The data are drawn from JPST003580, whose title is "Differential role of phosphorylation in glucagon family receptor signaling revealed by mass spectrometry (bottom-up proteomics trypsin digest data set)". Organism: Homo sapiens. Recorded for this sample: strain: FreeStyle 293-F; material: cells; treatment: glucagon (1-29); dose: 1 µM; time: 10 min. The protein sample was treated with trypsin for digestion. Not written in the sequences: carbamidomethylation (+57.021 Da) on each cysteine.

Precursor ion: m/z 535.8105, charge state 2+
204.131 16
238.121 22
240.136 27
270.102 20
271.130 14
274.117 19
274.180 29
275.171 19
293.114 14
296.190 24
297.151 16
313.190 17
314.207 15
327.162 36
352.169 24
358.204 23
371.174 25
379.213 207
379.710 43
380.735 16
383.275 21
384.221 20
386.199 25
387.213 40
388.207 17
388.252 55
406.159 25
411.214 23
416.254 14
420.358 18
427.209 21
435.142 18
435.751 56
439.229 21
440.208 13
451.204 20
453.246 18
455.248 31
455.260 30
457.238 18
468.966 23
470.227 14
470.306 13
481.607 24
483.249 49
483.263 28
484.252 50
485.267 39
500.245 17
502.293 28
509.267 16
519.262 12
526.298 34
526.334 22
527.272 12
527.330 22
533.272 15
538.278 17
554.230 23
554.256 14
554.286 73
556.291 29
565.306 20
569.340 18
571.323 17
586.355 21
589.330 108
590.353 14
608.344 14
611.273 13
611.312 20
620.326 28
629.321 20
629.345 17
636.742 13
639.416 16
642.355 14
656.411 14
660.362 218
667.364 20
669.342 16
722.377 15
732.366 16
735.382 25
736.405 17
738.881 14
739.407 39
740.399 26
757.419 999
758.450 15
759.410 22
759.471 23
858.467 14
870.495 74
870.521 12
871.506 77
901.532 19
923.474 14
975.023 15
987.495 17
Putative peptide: SLLPASNLAGK
Confidence: confident, 99%
Other contenders: none found
Chemical formula: C47H83N13O15; Calculated mass: 1069.6132 Da; Matched intensity: 56%; Bond coverage: 8 of 10; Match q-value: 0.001; Source protein: Isoform 2 of Ribonucleoprotein PTB-binding 1 (RAVER1, Q8IY67-2); Precursor neutral mass: 1069.606 Da; Order taken from the database: S1-L2, G10-K11
Assigned peaks:
y2+	204.131
y3+	275.171
y4+	388.252
y5+	502.293
y6+	589.330
y7+	660.362
y8+	757.419
y8++	379.213
y9+	870.495
y9++	435.751
b3+	314.207
b6+	569.340
y5-NH3+	485.267
y6-H2O+	571.323
y7-H2O+	642.355
y8-H2O+	739.407
y8-NH3+	740.399
internal-ASNL	386.199
internal-PASNLA	554.286
y9+ M+1	871.506